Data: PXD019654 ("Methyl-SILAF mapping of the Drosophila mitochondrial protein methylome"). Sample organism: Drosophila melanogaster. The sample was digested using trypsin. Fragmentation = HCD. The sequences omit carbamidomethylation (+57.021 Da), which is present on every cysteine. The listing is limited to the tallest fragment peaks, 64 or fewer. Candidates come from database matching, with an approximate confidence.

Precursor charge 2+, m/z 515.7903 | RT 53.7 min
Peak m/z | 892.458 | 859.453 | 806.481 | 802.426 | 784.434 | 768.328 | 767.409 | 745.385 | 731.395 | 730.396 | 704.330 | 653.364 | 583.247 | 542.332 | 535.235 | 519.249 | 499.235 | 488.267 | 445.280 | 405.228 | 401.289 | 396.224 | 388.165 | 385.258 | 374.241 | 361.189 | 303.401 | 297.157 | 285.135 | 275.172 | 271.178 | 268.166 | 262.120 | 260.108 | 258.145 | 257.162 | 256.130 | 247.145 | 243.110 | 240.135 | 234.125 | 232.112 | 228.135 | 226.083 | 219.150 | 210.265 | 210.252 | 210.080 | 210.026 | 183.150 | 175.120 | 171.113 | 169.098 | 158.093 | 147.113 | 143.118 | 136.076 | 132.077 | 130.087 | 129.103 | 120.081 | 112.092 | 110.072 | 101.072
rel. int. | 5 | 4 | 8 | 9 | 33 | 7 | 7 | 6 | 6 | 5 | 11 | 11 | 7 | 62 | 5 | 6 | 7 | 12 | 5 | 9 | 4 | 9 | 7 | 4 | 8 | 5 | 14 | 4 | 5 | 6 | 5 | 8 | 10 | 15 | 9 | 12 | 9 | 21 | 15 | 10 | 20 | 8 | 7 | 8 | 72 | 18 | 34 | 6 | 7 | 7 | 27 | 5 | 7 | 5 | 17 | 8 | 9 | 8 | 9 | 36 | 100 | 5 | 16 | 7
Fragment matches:
147.113: y1
275.172: y2
374.241: y3
445.280: y4
542.332: y5
784.434: y7
247.145: b2
361.189: b3
129.103: y1-H2O
130.087: y1-NH3
257.162: y2-H2O
258.145: y2-NH3
653.364: y6-NH3
767.409: y7-NH3
219.150: a2
143.118: int AV-CO
169.098: int PA
171.113: int AV
228.135: int VQ
243.110: int NQ
268.166: int PAV
297.157: int QPA
396.224: int QPAV
101.072: imm(Q)
120.081: imm(F)
Likeliest peptide: FVNQPAVQK (very high)
Modifications: none | Chemical formula: C47H75N13O13 | Precursor mass error: +5.2 ppm | Explained intensity: 57% | Taxon: Drosophila melanogaster | Precursor neutral mass: 1029.566 Da | Cleavage: one end was not made by the enzyme